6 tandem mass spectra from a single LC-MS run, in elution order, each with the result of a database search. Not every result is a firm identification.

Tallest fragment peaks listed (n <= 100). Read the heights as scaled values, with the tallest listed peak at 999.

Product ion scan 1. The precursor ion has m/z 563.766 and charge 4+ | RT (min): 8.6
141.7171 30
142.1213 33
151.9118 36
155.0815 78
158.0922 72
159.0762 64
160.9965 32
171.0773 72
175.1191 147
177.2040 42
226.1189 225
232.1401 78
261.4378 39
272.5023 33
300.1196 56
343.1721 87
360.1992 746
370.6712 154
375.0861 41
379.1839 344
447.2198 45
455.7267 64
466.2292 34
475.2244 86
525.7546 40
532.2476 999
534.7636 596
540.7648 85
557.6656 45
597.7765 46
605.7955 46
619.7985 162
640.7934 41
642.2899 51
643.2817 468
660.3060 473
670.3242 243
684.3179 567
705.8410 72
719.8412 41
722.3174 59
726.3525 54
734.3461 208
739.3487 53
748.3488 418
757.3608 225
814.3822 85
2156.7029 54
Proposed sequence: GTP(ox)GTRGPRGDP(ox)GEAGPQGDQGR
Match confidence: likely
Next best: none in contention
Peaks accounted for: 155.08 (int(GP)) | 158.09 (y1-NH3) | 159.08 (b2) | 171.08 (int(P(ox)G)) | 175.12 (y1) | 226.12 (int(PQ)) | 232.14 (y2) | 300.12 (int(P(ox)GE)) | 343.17 (y3-NH3) | 360.20 (y3) | 370.67 (y7-NH3^2) | 379.18 (y7^2) | 475.22 (y4) | 525.75 (b11-H2O^2) | 532.25 (y5) | 534.76 (b11^2) | 619.80 (b13^2) | 642.29 (y6-H2O) | 643.28 (y6-NH3) | 660.31 (y6) | 684.32 (b14^2) | 719.84 (b15^2) | 739.35 (y7-H2O) | 748.35 (b16^2) | 757.36 (y7) | 814.38 (y8)

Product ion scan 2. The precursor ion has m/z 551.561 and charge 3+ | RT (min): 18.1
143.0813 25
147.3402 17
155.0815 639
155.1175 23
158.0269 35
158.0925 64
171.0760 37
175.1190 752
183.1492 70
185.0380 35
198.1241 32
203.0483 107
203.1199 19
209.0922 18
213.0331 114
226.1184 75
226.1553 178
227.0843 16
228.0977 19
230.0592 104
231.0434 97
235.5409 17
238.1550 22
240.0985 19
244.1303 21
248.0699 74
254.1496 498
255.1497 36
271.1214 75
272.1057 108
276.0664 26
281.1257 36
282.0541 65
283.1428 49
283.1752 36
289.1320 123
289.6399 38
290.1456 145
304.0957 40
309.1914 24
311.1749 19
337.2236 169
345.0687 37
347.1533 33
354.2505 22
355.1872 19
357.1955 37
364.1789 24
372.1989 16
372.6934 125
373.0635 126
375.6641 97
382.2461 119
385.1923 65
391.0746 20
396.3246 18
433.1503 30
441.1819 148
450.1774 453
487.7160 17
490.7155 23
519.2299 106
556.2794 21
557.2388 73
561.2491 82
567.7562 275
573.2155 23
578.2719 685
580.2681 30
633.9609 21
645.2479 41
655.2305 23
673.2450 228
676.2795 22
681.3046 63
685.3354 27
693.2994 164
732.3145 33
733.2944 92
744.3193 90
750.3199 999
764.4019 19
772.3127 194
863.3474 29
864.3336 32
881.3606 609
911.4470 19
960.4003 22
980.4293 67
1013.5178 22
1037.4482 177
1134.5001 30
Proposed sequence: C(pyrocam)SC(cam)KPGVMGDKC(cam)DR
Match confidence: likely
Next best: none in contention
Peaks accounted for: 155.08 (int(PG)) | 158.09 (y1-NH3) | 175.12 (y1) | 203.05 (a2) | 213.03 (b2-H2O) | 226.16 (int(KP)) | 230.06 (int(SC(cam)-H2O)) | 231.04 (b2) | 244.13 (int(DK)) | 248.07 (int(SC(cam))) | 254.15 (int(PGV)) | 276.07 (int(C(cam)D)) | 281.13 (y4-NH3^2) | 283.18 (int(KPG)) | 289.13 (int(C(cam)K)) | 289.64 (y4^2) | 290.15 (y2) | 304.10 (int(MGD)) | 347.15 (y5^2) | 373.06 (b3-H2O) | 375.66 (y6^2) | 382.25 (int(KPGV)) | 385.19 (int(PGVM)) | 391.07 (b3) | 433.15 (y3-NH3) | 441.18 (y7^2) | 450.18 (y3) | 490.72 (y8^2) | 519.23 (y9^2) | 557.24 (int(PGVMGD)) | 561.25 (y4-NH3) | 567.76 (y10^2) | 578.27 (y4) | 645.25 (a6) | 655.23 (b6-H2O) | 673.25 (b6) | 693.30 (y5) | 732.31 (y6-H2O) | 733.29 (y6-NH3) | 744.32 (a7) | 750.32 (y6) | 772.31 (b7) | 863.35 (y7-H2O) | 864.33 (y7-NH3) | 881.36 (y7) | 980.43 (y8) | 1037.45 (y9) | 1134.50 (y10)

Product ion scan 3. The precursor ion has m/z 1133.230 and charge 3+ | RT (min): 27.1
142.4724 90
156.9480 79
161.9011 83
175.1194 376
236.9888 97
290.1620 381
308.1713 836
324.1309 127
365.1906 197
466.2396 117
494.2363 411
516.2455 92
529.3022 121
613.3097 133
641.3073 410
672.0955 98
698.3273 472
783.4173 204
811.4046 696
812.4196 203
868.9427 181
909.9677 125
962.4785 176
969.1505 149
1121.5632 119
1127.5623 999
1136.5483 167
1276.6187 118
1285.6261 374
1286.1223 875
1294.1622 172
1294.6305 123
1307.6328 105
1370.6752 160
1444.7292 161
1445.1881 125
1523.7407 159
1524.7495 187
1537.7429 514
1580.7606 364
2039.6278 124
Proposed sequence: GLHGEFGLP(ox)GP(ox)AGPRGERGPP(ox)GESGAAGPTGPIGSR
Match confidence: unlikely
Next best: GLHGEFGLP(ox)GPAGP(ox)RGERGPP(ox)GESGAAGPTGPIGSR [unlikely]
Localization is not certain.
Peaks accounted for for the first candidate: 175.12 (y1) | 290.16 (b3-H2O) | 308.17 (b3) | 324.13 (int(HGE)) | 365.19 (b4) | 466.24 (a5) | 494.24 (b5) | 529.30 (y5) | 613.31 (a6) | 641.31 (b6) | 698.33 (b7) | 783.42 (a8) | 811.40 (b8) | 868.94 (y19^2) | 1127.56 (y13) | 1285.63 (y28-NH3^2) | 1286.12 (y28-NH3^2 iso1) | 1307.63 (b28^2) | 1370.68 (y30-NH3^2) | 1523.74 (y17) | 1524.75 (y17 iso1) | 1580.76 (y18)

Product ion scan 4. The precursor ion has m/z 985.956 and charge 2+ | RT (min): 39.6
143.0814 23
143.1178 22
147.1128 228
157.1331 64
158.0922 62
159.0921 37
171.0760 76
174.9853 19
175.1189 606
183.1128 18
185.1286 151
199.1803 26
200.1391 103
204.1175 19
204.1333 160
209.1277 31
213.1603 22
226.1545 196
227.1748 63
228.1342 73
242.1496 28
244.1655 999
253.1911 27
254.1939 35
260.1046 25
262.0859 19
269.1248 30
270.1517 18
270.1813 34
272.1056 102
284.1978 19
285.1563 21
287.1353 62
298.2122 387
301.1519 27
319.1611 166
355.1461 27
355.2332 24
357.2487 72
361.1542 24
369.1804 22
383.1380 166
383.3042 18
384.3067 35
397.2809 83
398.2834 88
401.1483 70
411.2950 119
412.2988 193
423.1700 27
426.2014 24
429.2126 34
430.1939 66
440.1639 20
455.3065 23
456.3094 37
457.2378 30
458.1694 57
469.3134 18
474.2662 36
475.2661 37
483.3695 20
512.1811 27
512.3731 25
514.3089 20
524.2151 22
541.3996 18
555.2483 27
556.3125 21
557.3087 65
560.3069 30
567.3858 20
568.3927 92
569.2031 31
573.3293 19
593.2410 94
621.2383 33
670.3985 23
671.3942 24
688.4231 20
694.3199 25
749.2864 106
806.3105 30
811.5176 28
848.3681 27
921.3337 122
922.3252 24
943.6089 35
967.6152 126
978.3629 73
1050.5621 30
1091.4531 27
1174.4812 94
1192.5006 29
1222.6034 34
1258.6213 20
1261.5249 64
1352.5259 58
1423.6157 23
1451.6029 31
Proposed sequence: C(pyrocam)KEGYQGDGLTC(cam)VYIPK
Match confidence: likely
Next best: none in contention
Peaks accounted for: 147.11 (y1) | 226.15 (y2-H2O) | 244.17 (y2) | 272.11 (b2) | 357.25 (y3) | 361.15 (int(TC(cam)V)) | 383.14 (b3-H2O) | 401.15 (b3) | 423.17 (int(C(cam)VY)) | 440.16 (b4-H2O) | 458.17 (b4) | 524.22 (int(TC(cam)VY)) | 593.24 (a5) | 621.24 (b5) | 749.29 (b6) | 806.31 (b7) | 921.33 (b8) | 978.36 (b9) | 1050.56 (y9) | 1091.45 (b10) | 1174.48 (b11-H2O) | 1192.50 (b11) | 1222.60 (y11) | 1352.53 (b12) | 1451.60 (b13)

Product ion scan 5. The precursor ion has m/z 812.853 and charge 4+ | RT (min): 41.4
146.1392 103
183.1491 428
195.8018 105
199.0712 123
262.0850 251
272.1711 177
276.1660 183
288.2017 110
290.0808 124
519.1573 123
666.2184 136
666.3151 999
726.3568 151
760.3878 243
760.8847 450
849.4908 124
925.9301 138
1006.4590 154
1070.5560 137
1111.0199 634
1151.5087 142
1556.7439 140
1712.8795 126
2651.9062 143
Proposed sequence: C(cam)EDGGFTC(cam)VPLC(cam)SEDVRLPSWDC(cam)PHPR with an M+2 precursor
Match confidence: probable
Next best: none in contention
Share of listed intensity explained: 63%
From protein: CCN family member 5 (CCN5, O76076)
Peaks accounted for: 262.09 (a2) | 272.17 (y2) | 290.08 (b2) | 519.16 (b5) | 666.22 (b6) | 666.32 (y5) | 760.39 (y12^2) | 760.88 (y12^2 iso1) | 925.93 (y15^2) | 1111.02 (y18^2) | 1151.51 (y9)

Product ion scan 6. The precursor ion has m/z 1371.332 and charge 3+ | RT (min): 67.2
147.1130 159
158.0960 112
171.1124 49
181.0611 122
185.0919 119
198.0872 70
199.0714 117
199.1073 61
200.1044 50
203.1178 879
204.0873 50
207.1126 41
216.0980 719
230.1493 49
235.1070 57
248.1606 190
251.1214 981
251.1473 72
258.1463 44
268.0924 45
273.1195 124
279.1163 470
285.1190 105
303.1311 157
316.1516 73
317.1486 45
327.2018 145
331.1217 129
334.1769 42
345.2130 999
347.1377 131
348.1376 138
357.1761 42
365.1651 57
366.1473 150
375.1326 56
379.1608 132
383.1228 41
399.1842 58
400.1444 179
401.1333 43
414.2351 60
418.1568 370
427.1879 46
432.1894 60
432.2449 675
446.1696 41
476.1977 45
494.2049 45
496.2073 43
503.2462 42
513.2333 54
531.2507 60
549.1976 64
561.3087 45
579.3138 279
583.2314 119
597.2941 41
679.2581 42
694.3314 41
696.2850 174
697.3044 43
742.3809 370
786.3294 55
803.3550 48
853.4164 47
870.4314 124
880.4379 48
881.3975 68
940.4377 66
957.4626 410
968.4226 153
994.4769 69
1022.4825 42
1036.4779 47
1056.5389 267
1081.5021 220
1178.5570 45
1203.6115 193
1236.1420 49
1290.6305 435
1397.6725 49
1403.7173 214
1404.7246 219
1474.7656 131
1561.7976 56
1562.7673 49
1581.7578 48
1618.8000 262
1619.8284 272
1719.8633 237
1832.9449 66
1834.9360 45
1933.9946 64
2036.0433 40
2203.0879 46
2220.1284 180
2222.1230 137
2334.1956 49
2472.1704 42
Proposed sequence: FMSQSDISNAIDQMAHIGQTTLTGSALSFVSQYFSPTK with an M+3 precursor
Match confidence: probable
Next best: none in contention
Share of listed intensity explained: 70%
From protein: Collagen alpha-6(VI) chain (COL6A6, A6NMZ7)
Peaks accounted for: 147.11 (y1) | 171.11 (int(IG)) | 185.09 (int(SP)) | 198.09 (int(SQ-H2O)) | 199.11 (int(PT)) | 207.11 (int(SF-CO)) | 216.10 (int(SQ)) | 230.15 (y2-H2O) | 235.11 (int(SF)) | 248.16 (y2) | 251.12 (a2) | 273.12 (int(SNA)) | 279.12 (b2) | 285.12 (int(SQS-H2O)) | 303.13 (int(SQS)) | 316.15 (int(SDI)) | 327.20 (y3-H2O) | 334.18 (int(SFV)) | 345.21 (y3) | 347.14 (int(MSQ)) | 348.14 (b3-H2O) | 357.18 (int(IDQ)) | 366.15 (b3) | 375.13 (int(DQM)) | 379.16 (int(SQY)) | 414.24 (y4-H2O) | 418.16 (int(SQSD)) | 432.24 (y4) | 446.17 (int(DQMA)) | 476.20 (b4-H2O) | 494.20 (b4) | 561.31 (y5-H2O) | 579.31 (y5) | 742.38 (y6) | 853.42 (y7-NH3) | 870.43 (y7) | 940.44 (y8-NH3) | 957.46 (y8) | 1056.54 (y9) | 1203.61 (y10) | 1290.63 (y11) | 1403.72 (y12) | 1404.72 (y12 iso1) | 1474.77 (y13) | 1561.80 (y14) | 1618.80 (y15) | 1719.86 (y16) | 1832.94 (y17) | 1933.99 (y18) | 2203.09 (y21-NH3) | 2220.13 (y21)

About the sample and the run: Taxonomy: Homo sapiens. Experimental condition: clinical group: healthy. The digest was prepared with trypsin. Precursors were fragmented using HCD; instrument: Q Exactive.